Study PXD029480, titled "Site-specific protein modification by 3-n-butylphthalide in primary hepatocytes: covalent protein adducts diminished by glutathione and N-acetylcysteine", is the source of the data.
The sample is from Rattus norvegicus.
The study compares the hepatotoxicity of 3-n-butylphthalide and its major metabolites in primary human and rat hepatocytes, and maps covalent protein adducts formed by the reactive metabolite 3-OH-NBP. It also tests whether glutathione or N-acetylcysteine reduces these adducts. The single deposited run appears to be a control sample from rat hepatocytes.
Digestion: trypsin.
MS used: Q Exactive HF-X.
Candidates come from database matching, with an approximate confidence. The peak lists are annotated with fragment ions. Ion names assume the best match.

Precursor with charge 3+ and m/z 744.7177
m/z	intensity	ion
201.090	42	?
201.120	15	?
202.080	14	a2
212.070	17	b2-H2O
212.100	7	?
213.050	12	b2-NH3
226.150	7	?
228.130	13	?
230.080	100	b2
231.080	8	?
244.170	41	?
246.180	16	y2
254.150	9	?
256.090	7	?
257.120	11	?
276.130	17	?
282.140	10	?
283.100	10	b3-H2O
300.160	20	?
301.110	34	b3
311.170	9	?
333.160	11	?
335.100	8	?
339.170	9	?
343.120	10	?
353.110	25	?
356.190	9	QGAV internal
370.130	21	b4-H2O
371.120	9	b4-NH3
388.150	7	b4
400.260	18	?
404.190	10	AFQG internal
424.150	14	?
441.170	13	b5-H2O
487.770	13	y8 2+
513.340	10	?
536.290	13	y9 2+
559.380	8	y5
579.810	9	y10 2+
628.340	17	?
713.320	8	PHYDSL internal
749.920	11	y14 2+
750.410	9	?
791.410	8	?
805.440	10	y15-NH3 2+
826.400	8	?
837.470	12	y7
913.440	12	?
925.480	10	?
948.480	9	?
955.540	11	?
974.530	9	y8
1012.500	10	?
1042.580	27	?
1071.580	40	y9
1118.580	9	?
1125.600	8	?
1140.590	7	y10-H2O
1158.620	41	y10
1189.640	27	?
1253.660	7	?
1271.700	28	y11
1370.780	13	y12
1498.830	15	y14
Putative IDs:
#1 DNASAFQGAVISPHYDSLLVK (99%)
Mods: none
Theoretical neutral mass: 2231.1222 Da
Precursor mass error: +4.0 ppm
Bond coverage: 12 of 20
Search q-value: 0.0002
Protein: Pyruvate carboxylase, mitochondrial (Pc, P52873)
Protein's organism: Rattus norvegicus
Order not fixed by the main ion series: D1-N2, A5-Q7, G8-A9, Y15-D16, S17-L19, V20-K21